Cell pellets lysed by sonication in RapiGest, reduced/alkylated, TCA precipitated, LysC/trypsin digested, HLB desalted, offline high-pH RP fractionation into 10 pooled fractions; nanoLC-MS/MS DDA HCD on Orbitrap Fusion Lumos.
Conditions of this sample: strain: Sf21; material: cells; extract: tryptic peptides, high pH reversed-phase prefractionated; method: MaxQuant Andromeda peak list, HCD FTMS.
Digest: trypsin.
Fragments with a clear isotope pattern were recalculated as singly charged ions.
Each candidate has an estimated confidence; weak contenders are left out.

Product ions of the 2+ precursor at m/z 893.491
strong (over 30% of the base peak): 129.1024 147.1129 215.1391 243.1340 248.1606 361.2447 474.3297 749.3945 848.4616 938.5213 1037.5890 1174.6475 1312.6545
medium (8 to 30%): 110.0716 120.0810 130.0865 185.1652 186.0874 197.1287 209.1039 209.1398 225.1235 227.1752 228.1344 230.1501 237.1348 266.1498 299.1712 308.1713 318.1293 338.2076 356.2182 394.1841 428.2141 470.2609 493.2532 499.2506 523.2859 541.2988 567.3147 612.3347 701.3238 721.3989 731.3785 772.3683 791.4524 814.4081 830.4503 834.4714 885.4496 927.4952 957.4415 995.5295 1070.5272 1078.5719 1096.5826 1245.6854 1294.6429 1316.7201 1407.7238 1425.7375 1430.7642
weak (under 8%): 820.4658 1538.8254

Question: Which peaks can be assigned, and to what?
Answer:
- 147.1129: y1
- 248.1606: y2
- 361.2447: y3
- 474.3297: y4
- 791.4524: y7
- 938.5213: y8
- 1037.5890: y9
- 1174.6475: y10
- 1245.6854: y11
- 1316.7201: y12
- 1430.7642: y13
- 243.1340: b2
- 356.2182: b3
- 470.2609: b4
- 541.2988: b5
- 612.3347: b6
- 749.3945: b7
- 848.4616: b8
- 995.5295: b9
- 1096.5826: b10
- 1312.6545: b12
- 1425.7375: b13
- 1538.8254: b14
- 129.1024: y1-H2O
- 130.0865: y1-NH3
- 230.1501: y2-H2O
- 225.1235: b2-H2O
- 338.2076: b3-H2O
- 523.2859: b5-H2O
- 731.3785: b7-H2O
- 830.4503: b8-H2O
- 1078.5719: b10-H2O
- 1294.6429: b12-H2O
- 1407.7238: b13-H2O
- 215.1391: a2
- 721.3989: a7
- 820.4658: a8
- 186.0874: int. NA
- 209.1039: int. AH
- 209.1398: int. HV-CO
- 227.1752: int. LI
- 228.1344: int. IN
- 237.1348: int. HV
- 299.1712: int. INA
- 308.1713: int. AHV
- 318.1293: int. TTD
- 394.1841: int. NAAH
- 110.0716: imm. H
- 120.0810: imm. F

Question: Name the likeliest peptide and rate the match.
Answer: ELINAAHVFTTDLLTK (99%)

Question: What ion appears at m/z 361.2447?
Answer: You are looking at y3 at m/z 361.2447, which corresponds to the last 3 residues (LTK), charge 1+.

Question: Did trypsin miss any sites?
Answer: None present.

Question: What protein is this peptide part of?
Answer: AFG3-like protein 2 (LOC118277864, A0A2H1WV73, Spodoptera frugiperda), residues 674 to 689.

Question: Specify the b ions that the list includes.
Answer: b2, b3, b4, b5, b6, b7, b8, b9, b10, b12, b13 and b14.